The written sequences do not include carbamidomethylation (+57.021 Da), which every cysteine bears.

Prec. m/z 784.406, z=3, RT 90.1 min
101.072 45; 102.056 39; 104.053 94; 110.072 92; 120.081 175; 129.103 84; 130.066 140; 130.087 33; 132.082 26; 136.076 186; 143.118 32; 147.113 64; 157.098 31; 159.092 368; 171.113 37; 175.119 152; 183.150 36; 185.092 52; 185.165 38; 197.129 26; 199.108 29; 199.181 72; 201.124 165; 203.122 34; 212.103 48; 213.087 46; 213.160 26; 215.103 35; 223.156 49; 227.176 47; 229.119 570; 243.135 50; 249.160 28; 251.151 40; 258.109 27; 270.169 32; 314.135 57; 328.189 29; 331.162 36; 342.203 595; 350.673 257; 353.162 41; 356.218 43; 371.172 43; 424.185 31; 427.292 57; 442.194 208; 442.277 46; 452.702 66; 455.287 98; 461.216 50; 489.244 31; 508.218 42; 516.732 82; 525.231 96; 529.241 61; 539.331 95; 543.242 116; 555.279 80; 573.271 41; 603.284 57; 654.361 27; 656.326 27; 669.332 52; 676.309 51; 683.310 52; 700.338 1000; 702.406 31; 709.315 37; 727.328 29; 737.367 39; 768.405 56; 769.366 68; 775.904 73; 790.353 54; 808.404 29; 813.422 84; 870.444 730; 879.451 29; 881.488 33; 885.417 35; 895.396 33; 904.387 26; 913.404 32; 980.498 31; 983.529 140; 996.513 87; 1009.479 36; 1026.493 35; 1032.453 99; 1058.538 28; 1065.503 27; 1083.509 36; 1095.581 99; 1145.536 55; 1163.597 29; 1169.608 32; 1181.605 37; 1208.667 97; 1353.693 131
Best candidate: VELLPDTQTPSWLGLPNNAER picked at isotope +1
Confidence in the match: 0.90
Also possible: none found
Modifications: none
Elemental formula: C104H164N28O34
Theoretical neutral mass: 2349.1965 Da
Share of listed intensity explained: 64%
Bond coverage: 12 of 20
Protein match: Cytoplasmic dynein 1 heavy chain 1 (DYNC1H1, Q14204)
Location: 4309-4329
Observed mass: 2350.196 Da (M+1 peak)
Interpreted peaks:
ion	m/z
Imm-Q	101.072
Imm-E	102.056
int. LG-CO	143.118
int. PS-CO	157.098
Imm-W	159.092
int. LG	171.113
y1	175.119
int. PS	185.092
int. TP	199.108
int. LL-CO	199.181
a2	201.124
int. PN	212.103
int. PD	213.087
int. LL	227.176
b2	229.119
int. EL	243.135
int. PDT	314.135
int. TQT	331.162
b3	342.203
y6 2+	350.673
int. PSW-H2O	353.162
int. ELL	356.218
int. PSW	371.172
a4	427.292
int. PDTQ	442.194
b4	455.287
y4	489.244
int. PDTQT	543.242
y5	603.284
int. PSWLGL	654.361
y6-NH3	683.310
y6	700.338
y7	813.422
y8	870.444
b8-NH3	879.451
b9-NH3	980.498
y9	983.529
b11-H2O	1163.597
y10	1169.608
b11	1181.605
y12	1353.693

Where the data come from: The specimen is from Homo sapiens. Sample conditions: material: bladder tissue; method: LC-MS/MS, Q Exactive HF. How were the ions fragmented? By HCD.